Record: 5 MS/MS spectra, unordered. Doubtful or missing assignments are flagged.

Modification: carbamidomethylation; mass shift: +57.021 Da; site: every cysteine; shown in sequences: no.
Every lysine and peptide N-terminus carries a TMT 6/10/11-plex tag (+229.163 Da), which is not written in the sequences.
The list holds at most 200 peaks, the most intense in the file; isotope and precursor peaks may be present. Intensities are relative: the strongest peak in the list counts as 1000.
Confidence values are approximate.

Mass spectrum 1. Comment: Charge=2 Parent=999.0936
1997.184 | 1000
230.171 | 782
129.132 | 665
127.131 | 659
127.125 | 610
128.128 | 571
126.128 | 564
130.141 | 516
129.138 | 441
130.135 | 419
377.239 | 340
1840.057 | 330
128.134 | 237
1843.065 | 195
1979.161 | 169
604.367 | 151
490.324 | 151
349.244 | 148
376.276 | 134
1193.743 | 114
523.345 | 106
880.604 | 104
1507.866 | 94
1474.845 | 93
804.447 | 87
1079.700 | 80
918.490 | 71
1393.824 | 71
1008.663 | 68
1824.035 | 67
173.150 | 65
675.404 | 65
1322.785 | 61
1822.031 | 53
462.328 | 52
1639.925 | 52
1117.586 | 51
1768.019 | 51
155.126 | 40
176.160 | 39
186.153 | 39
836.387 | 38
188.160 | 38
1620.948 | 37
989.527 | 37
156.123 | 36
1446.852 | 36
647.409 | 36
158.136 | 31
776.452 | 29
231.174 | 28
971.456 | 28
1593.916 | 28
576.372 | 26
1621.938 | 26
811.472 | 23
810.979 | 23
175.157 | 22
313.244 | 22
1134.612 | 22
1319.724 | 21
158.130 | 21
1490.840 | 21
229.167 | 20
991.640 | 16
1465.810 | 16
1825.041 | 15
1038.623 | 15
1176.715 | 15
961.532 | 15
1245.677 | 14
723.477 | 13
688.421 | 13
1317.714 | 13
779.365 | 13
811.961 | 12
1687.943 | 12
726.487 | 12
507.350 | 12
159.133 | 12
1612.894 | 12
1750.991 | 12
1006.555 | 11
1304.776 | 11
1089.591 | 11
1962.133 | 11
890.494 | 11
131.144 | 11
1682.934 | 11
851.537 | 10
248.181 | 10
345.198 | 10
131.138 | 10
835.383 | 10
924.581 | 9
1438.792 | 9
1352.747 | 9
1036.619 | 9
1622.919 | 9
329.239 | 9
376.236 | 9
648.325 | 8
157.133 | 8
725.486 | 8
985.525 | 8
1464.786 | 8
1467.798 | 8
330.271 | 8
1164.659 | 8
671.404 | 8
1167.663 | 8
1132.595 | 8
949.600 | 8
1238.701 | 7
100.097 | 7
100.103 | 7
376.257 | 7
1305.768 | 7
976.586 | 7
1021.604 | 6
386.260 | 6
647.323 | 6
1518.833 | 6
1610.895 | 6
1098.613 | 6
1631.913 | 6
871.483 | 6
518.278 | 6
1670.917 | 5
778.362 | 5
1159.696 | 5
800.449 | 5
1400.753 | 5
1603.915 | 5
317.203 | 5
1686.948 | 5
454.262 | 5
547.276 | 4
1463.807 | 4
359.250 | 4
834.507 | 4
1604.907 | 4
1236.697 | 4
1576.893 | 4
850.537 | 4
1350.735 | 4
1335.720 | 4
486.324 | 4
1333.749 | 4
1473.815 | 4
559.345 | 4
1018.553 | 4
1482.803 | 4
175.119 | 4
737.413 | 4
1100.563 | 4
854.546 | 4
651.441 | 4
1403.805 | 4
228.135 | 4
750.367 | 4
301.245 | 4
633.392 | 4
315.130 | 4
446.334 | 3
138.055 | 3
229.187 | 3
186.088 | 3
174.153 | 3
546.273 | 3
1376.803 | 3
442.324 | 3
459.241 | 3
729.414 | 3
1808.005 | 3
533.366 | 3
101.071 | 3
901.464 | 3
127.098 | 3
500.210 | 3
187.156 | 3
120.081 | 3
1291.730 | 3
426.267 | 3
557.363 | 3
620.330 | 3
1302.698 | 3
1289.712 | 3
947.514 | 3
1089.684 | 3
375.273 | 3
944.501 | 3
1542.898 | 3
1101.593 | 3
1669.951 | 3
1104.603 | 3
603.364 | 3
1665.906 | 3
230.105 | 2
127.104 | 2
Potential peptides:
1. FLNAENAQKFK (prob. 0.99)
Ions assigned: 1997.184 [parent]; 230.171 [whole tag]; 129.132 [reporter]; 127.131 [reporter]; 127.125 [reporter]; 128.128 [reporter]; 126.128 [reporter]; 130.141 [reporter]; 129.138 [reporter]; 130.135 [reporter]; 377.239 [b1]; 128.134 [reporter]; 604.367 [b3]; 490.324 [b2]; 349.244 [a1]; 376.276 [y1]; 1193.743 [y6]; 523.345 [y2]; 880.604 [y3]; 1507.866 [y9]; 1474.845 [b9]; 804.447 [b5]; 1079.700 [y5]; 918.490 [b6]; 1393.824 [y8]; 1008.663 [y4]; 675.404 [b4]; 1322.785 [y7]; 462.328 [a2]; 1117.586 [b8]; 1620.948 [y10]; 989.527 [b7]; 1446.852 [a9]; 647.409 [a4]; 776.452 [a5]; 231.174 [whole tag iso1]; 576.372 [a3]; 1621.938 [y10 iso1]; 810.979 [y10 2+]; 1490.840 [y9-NH3]; 991.640 [y4-NH3]; 1176.715 [y6-NH3]; 961.532 [a7]; 1304.776 [y7-H2O]; 1089.591 [a8]; 890.494 [a6]; 131.144 [reporter]; 131.138 [reporter]; 671.404 [int. NAQK]; 1603.915 [b10-H2O]; 359.250 [y1-NH3]; 1604.907 [b10-H2O iso1]; 1100.563 [b8-NH3]; 633.392 [int. QKF]; 315.130 [int. NAE]; 1376.803 [y8-NH3]; 729.414 [b9-NH3 2+]; 101.071 [immonium Q]; 901.464 [b6-NH3]; 120.081 [immonium F]; 557.363 [int. AQK]

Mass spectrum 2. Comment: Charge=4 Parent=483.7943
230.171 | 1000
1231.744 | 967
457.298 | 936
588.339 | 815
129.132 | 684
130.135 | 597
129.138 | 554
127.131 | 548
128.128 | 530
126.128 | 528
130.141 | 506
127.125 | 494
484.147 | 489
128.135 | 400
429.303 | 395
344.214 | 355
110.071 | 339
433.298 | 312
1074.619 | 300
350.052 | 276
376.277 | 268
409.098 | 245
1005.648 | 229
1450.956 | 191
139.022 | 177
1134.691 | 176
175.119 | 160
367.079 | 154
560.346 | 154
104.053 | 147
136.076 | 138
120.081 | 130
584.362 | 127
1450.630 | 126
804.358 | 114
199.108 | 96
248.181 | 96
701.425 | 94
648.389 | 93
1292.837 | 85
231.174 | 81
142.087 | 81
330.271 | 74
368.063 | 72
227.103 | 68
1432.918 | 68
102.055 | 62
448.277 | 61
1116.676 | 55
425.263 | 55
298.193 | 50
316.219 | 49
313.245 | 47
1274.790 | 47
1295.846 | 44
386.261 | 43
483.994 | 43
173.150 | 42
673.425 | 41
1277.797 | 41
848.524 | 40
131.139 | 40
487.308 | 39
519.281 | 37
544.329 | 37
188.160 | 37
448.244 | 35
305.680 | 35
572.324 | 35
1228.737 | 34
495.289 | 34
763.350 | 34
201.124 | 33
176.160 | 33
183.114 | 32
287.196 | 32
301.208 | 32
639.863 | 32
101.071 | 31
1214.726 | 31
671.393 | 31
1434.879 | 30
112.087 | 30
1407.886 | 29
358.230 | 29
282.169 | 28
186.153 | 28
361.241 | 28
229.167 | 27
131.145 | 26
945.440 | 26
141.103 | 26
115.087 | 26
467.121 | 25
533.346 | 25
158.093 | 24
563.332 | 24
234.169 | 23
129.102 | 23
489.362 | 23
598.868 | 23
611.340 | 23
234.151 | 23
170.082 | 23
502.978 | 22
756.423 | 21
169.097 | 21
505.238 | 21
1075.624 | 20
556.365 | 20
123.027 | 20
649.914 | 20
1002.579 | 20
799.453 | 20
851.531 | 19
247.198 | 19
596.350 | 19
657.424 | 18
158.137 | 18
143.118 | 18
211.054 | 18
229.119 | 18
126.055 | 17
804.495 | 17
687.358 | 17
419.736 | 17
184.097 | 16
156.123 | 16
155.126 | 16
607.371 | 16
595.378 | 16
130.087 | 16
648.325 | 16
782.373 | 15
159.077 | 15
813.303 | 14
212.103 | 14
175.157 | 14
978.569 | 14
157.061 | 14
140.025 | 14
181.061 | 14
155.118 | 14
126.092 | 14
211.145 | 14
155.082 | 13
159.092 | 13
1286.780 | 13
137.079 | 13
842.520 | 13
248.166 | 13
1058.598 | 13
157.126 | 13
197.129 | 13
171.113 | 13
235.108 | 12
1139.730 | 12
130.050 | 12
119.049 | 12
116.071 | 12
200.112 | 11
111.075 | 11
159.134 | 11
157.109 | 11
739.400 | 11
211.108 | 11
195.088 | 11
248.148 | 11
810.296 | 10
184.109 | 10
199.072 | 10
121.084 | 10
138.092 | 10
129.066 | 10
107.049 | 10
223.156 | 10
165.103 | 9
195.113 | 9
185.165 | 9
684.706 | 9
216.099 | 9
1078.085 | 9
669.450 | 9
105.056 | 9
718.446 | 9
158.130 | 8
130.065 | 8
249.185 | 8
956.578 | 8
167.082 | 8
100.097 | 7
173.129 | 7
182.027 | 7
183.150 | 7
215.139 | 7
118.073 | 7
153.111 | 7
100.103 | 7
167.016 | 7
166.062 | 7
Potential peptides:
1. GGIMLPEKSQGK (prob. 0.99)
Ions assigned: 230.171 [whole tag]; 1231.744 [y7]; 457.298 [b3]; 588.339 [b4]; 129.132 [reporter]; 130.135 [reporter]; 129.138 [reporter]; 127.131 [reporter]; 128.128 [reporter]; 126.128 [reporter]; 130.141 [reporter]; 127.125 [reporter]; 128.135 [reporter]; 429.303 [a3]; 344.214 [b2]; 433.298 [y2]; 376.277 [y1]; 1005.648 [y5]; 1134.691 [y6]; 560.346 [a4]; 104.053 [immonium M]; 584.362 [int. PEK]; 199.108 [int. PE-CO]; 701.425 [b5]; 648.389 [y4]; 231.174 [whole tag iso1]; 227.103 [int. PE]; 102.055 [immonium E]; 1116.676 [y6-H2O]; 316.219 [a2]; 673.425 [a5]; 131.139 [reporter]; 487.308 [int. EK]; 544.329 [y3-NH3]; 101.071 [immonium Q]; 1214.726 [y7-NH3]; 671.393 [int. PEKS]; 131.145 [reporter]; 799.453 [int. PEKSQ]; 143.118 [int. GI-CO]; 607.371 [y7-H2O 2+]; 211.145 [int. LP]; 171.113 [int. GI]; 200.112 [int. PE-CO iso1]; 216.099 [int. SQ]; 105.056 [immonium M iso1]; 183.150 [int. LP-CO]

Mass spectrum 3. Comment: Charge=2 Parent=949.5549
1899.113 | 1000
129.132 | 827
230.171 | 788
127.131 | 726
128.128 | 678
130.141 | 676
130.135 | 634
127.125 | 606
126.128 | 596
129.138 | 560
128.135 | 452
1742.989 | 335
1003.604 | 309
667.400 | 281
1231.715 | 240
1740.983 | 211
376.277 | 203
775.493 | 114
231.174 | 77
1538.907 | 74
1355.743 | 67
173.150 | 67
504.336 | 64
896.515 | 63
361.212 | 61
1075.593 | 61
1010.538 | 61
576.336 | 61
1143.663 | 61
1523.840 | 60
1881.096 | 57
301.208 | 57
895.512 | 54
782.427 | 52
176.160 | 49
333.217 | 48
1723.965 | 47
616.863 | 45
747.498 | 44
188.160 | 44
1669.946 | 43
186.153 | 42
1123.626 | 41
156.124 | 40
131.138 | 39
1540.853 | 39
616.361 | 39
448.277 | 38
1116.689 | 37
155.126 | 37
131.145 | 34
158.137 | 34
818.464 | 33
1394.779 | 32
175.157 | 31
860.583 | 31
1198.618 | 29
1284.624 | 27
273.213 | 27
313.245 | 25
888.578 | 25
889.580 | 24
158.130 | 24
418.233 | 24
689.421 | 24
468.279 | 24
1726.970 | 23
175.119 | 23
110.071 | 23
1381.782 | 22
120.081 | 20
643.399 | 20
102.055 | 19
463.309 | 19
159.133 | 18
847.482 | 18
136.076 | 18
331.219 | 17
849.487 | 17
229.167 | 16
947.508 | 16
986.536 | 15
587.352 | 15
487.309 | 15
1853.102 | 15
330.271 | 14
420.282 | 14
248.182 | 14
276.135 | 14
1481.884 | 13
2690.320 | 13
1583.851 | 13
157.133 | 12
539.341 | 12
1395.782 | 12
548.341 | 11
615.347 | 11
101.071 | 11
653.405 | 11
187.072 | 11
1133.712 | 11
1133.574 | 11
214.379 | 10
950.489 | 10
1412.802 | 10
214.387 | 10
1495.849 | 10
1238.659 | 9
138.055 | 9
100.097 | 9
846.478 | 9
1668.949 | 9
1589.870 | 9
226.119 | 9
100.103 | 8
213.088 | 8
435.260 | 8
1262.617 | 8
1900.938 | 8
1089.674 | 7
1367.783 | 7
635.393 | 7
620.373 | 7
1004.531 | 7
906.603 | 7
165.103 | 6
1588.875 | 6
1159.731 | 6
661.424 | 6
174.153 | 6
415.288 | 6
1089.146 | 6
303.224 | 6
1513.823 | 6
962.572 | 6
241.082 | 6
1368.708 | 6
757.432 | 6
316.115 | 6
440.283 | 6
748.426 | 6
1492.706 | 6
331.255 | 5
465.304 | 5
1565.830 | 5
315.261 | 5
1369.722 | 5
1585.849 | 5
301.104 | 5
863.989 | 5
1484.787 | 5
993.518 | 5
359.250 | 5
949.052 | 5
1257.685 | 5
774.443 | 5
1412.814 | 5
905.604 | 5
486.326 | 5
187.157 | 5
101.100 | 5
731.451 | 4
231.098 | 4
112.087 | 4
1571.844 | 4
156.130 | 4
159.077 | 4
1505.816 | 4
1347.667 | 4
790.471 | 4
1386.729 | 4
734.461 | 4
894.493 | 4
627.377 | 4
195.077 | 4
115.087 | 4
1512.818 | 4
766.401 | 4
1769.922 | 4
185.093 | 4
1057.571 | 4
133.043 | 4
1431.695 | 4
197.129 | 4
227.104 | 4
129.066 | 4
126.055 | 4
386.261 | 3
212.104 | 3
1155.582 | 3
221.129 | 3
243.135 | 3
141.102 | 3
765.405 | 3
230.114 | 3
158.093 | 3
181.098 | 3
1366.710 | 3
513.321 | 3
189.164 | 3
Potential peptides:
1. MGKIDIDYQK (prob. 0.99)
Ions assigned: 129.132 [reporter]; 230.171 [whole tag]; 127.131 [reporter]; 128.128 [reporter]; 130.141 [reporter]; 130.135 [reporter]; 127.125 [reporter]; 126.128 [reporter]; 129.138 [reporter]; 128.135 [reporter]; 1003.604 [b5]; 667.400 [y3]; 1231.715 [b7]; 376.277 [y1]; 775.493 [b3]; 231.174 [whole tag iso1]; 504.336 [y2]; 361.212 [b1]; 1010.538 [y6]; 895.512 [y5]; 782.427 [y4]; 333.217 [a1]; 616.863 [b7 2+ iso1]; 747.498 [a3]; 1123.626 [y7]; 131.138 [reporter]; 616.361 [b7 2+]; 1116.689 [b6]; 131.145 [reporter]; 1394.779 [b8]; 860.583 [a4]; 888.578 [b4]; 889.580 [b4 iso1]; 418.233 [b2]; 643.399 [int. GKID]; 136.076 [immonium Y]; 487.309 [y2-NH3]; 1395.782 [b8 iso1]; 101.071 [immonium Q]; 993.518 [y6-NH3]; 359.250 [y1-NH3]; 486.326 [y2-H2O]; 1505.816 [b9-NH3]; 765.405 [y4-NH3]

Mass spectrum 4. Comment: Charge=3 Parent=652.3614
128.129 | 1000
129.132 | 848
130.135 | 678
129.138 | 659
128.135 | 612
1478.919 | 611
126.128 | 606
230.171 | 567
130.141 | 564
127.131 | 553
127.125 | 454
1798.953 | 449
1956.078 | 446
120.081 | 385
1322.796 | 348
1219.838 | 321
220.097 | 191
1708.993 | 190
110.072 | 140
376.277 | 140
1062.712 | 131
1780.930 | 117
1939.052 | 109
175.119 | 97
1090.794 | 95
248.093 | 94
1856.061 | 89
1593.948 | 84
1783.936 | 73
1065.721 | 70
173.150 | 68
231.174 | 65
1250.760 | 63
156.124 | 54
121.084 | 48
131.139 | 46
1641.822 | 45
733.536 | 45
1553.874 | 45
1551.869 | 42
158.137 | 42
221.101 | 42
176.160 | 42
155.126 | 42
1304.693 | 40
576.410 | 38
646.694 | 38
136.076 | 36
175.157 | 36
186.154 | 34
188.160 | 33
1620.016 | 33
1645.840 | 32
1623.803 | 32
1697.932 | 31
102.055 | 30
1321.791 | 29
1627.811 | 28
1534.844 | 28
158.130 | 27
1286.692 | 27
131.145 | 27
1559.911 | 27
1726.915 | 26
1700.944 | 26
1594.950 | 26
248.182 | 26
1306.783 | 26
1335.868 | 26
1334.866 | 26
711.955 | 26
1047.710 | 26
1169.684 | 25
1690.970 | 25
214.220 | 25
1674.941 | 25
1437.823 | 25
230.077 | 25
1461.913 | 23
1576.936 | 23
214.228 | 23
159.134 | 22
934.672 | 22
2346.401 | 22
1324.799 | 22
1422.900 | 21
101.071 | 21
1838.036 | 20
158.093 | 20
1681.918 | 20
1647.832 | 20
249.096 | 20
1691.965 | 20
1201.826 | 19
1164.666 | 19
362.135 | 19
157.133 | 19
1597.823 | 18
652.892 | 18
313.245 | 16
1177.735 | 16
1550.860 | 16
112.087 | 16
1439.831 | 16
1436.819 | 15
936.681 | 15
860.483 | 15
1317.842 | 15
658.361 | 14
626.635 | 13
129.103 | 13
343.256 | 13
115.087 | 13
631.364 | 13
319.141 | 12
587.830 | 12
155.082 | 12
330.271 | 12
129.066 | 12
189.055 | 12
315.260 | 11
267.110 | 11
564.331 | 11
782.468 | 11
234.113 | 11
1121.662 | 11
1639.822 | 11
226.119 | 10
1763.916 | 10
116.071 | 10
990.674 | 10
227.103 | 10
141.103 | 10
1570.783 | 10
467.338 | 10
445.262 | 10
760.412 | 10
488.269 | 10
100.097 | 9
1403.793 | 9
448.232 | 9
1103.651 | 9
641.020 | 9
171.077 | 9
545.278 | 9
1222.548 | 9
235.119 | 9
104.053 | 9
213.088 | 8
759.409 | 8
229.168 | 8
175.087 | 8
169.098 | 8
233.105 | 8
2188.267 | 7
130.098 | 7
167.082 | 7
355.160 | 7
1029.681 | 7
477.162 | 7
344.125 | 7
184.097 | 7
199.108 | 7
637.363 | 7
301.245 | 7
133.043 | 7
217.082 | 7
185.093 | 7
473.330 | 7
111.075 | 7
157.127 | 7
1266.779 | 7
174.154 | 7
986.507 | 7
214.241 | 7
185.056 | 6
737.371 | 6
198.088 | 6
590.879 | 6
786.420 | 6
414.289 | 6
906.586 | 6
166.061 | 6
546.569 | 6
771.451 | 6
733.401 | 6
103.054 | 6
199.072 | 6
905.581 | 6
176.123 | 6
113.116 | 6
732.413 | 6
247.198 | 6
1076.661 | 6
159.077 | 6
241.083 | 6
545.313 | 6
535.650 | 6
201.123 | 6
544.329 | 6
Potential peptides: unknown

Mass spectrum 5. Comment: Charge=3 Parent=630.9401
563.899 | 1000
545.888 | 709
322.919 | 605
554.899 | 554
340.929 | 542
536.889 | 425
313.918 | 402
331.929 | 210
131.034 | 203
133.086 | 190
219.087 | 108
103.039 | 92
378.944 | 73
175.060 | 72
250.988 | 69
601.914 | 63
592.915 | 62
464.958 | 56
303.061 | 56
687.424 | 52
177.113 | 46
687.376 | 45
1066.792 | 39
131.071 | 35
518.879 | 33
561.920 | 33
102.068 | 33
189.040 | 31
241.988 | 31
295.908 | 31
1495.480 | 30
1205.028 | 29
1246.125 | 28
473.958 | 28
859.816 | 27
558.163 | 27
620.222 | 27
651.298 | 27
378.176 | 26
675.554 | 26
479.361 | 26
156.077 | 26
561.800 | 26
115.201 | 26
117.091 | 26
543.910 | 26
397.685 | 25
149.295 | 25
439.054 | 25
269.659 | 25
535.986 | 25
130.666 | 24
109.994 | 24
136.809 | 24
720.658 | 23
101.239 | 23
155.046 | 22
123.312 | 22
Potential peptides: unknown

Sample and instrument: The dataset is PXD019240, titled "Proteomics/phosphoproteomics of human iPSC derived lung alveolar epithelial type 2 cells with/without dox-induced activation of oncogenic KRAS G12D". Taxon: Homo sapiens. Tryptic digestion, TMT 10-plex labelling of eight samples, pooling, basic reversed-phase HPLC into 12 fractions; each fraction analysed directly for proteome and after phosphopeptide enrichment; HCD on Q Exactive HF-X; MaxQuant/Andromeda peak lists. Proteins were subjected to digestion with trypsin. The data come from Q Exactive HF-X. The peak lists were processed by MaxQuant, which moves fragments of known charge to their 1+ m/z.